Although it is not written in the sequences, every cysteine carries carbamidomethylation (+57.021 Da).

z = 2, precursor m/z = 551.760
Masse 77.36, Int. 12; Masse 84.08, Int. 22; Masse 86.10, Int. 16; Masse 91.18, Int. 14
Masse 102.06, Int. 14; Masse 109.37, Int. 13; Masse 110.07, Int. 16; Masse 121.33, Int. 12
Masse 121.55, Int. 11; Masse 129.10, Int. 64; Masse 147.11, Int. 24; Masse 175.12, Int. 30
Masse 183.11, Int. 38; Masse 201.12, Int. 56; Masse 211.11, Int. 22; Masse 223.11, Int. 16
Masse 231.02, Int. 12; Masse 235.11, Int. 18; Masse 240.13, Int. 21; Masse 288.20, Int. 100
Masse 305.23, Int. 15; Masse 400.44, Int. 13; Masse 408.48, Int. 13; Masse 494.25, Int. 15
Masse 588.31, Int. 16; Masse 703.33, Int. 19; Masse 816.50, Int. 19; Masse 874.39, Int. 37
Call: EVGNDNADIR (0.99)
Formula: C43H71N15O19
Theoretical neutral mass: 1101.5051 Da
Explained intensity: 46%
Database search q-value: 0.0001
Measured neutral mass: 1101.505 Da
Interpreted peaks: [(175.12, "y1+"), (288.20, "y2+"), (588.31, "y5+"), (703.33, "y6+"), (874.39, "y8+"), (211.11, "b2-H2O+"), (102.06, "a1+"), (201.12, "a2+"), (86.10, "L/I immonium")]

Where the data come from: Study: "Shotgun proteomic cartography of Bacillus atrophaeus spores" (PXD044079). The sample was taken from Bacillus atrophaeus ATCC 9372. Recorded for this sample: strain: ATCC 9372; material: spores; extract: SDS-PAGE single band, trypsin digest. Digestion was done with trypsin. MS/MS acquired on Q Exactive HF.